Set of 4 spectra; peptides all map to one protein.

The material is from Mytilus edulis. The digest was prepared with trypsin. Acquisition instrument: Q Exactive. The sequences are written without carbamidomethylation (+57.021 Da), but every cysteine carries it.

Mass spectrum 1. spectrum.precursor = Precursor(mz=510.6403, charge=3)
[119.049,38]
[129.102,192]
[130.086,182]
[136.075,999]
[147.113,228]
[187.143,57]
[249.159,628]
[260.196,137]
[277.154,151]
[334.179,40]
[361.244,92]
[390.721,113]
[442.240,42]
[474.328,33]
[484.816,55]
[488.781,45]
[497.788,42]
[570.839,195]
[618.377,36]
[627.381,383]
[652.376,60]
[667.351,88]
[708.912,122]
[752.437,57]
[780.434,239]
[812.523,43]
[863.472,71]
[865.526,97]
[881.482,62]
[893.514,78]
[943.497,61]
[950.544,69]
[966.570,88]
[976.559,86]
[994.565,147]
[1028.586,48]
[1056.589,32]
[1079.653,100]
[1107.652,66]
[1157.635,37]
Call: LYLGDRPIQITLK
Assignment confidence: secure, 99%
Assignments:
- 129.10: y1-H2O
- 130.09: y1-NH3
- 136.08: imm Y
- 147.11: y1
- 249.16: a2
- 260.20: y2
- 277.15: b2
- 361.24: y3
- 442.24: internal-LGDR
- 474.33: y4
- 484.82: y8++
- 570.84: y10++
- 618.38: y11-H2O++
- 627.38: y11++
- 708.91: y12++
- 812.52: y7
- 1028.59: a9
- 1056.59: b9

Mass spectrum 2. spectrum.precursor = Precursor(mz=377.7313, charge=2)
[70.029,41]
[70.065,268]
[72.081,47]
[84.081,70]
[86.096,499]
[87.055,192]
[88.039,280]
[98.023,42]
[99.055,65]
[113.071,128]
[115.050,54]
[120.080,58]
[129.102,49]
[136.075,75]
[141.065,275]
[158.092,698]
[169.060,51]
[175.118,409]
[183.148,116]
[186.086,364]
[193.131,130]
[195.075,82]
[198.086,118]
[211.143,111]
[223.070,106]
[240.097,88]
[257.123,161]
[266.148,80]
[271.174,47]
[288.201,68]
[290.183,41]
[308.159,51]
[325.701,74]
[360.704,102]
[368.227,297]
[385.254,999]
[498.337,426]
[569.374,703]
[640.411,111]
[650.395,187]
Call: NAALPLR
Assignment confidence: secure, 99%
Assignments:
- 70.07: imm P
- 86.10: imm L/I
- 87.06: a1
- 158.09: a2
- 169.06: b2-NH3
- 175.12: y1
- 183.15: internal-LP-CO
- 186.09: b2
- 211.14: internal-LP
- 240.10: b3-NH3
- 257.12: b3
- 271.17: y2-NH3
- 288.20: y2
- 368.23: y3-NH3
- 385.25: y3
- 498.34: y4
- 569.37: y5
- 640.41: y6

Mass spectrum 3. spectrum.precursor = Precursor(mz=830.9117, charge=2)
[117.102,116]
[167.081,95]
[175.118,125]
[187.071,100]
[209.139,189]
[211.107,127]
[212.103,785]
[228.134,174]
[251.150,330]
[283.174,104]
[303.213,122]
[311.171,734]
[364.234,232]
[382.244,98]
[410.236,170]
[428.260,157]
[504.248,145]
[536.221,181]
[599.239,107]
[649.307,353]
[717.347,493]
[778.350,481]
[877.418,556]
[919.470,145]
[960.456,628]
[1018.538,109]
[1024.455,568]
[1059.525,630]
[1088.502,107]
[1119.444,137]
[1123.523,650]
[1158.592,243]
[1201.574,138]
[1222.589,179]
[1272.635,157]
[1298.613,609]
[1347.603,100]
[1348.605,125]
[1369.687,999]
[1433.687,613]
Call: VQPNVVM[Oxidation]VELCNSR
Assignment confidence: secure, 99%
Assignments:
- 175.12: y1
- 211.11: b2-NH3
- 228.13: b2
- 311.17: internal-PNV
- 410.24: internal-PNVV
- 536.22: y4
- 649.31: y5
- 717.35: y12++
- 778.35: y6
- 877.42: y7
- 960.46: y8-CH4SO
- 1024.46: y8
- 1059.53: y9-CH4SO
- 1123.52: y9
- 1158.59: y10-CH4SO
- 1222.59: y10
- 1272.64: y11-CH4SO
- 1369.69: y12-CH4SO
- 1433.69: y12

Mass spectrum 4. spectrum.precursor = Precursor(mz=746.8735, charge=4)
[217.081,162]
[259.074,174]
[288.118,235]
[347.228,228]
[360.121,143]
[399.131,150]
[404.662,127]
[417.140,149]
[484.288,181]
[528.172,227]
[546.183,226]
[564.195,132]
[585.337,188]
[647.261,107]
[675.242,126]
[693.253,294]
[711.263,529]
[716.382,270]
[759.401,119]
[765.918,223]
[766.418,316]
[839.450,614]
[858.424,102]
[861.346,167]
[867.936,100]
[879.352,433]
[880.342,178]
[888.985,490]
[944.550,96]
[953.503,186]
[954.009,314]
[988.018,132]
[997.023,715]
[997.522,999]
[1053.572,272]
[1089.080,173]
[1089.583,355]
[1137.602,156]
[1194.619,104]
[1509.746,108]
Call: EM[Oxidation]TGEFPALSEVFVSERDVFLTHSLK
Assignment confidence: secure, 99%
Assignments:
- 217.08: internal-SE
- 259.07: b2-H2O
- 288.12: internal-TGE
- 347.23: y3
- 360.12: b3-H2O
- 417.14: b4-H2O
- 484.29: y4
- 546.18: b5-H2O
- 564.20: b5
- 585.34: y5
- 647.26: b6-CH4SO
- 693.25: b6-H2O
- 711.26: b6
- 716.38: y12++
- 765.92: y13++
- 766.42: y13++ M+1
- 839.45: y14++
- 861.35: b8-H2O
- 879.35: b8
- 888.99: y15++
- 944.55: y8
- 953.50: y16++
- 954.01: y16++ M+1
- 988.02: y17-H2O++
- 997.02: y17++
- 997.52: y17++ M+1
- 1053.57: y18++
- 1089.08: y19++
- 1089.58: y19++ M+1
- 1137.60: y20++

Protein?
TraB domain-containing protein (MEDL_27325, A0A8S3RWN0).

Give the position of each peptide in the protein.
VQPNVVMVELCNSR (101-114), LYLGDRPIQITLK (189-201), EMTGEFPALSEVFVSERDVFLTHSLK (246-271), NAALPLR (272-278).

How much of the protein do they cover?
60 of its 363 residues (17%).